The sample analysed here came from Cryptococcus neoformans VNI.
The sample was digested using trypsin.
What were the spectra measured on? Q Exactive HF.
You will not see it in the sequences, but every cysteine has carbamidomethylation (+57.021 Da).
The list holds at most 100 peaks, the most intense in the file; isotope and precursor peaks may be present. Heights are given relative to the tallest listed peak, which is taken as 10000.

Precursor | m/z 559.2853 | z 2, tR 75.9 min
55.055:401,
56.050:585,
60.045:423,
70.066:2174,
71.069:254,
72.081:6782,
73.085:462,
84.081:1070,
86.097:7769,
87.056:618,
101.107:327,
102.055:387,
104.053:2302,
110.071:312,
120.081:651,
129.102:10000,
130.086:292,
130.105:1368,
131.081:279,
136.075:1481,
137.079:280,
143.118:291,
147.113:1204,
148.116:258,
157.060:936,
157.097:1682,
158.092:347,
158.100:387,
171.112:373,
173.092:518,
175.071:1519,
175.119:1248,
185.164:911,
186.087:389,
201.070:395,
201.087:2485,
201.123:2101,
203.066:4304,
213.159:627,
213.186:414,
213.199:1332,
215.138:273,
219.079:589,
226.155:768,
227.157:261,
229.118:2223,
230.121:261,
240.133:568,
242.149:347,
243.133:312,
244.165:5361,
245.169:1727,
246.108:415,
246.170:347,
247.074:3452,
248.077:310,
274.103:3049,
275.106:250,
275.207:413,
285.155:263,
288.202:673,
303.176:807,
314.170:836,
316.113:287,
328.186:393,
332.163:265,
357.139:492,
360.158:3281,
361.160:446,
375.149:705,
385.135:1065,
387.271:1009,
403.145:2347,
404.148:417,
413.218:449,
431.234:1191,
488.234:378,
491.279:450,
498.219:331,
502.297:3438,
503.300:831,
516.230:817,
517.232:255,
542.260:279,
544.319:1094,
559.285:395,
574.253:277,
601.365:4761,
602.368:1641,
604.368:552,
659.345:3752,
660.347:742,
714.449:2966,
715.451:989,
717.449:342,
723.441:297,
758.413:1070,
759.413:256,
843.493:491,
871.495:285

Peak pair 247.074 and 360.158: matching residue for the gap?
The match is leucine or isoleucine (L/I): gap 113.084, residue mass 113.084.

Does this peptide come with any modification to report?
No, none to report.

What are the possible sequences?
MDLVDLQGAR
Estimated probability: 99%

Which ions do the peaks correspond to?
m/z 72.081: immonium V
m/z 73.085: immonium V isotope
m/z 86.097: immonium L/I
m/z 104.053: immonium M
m/z 158.092: y(1)-NH3
m/z 175.119: y(1)
m/z 219.079: a(2)
m/z 247.074: b(2)
m/z 248.077: b(2) isotope
m/z 303.176: y(3)
m/z 328.186: int. DLV
m/z 332.163: a(3)
m/z 360.158: b(3)
m/z 361.160: b(3) isotope
m/z 431.234: y(4)
m/z 544.319: y(5)
m/z 559.285: parent++
m/z 574.253: b(5)
m/z 659.345: y(6)
m/z 660.347: y(6) isotope
m/z 758.413: y(7)
m/z 759.413: y(7) isotope
m/z 871.495: y(8)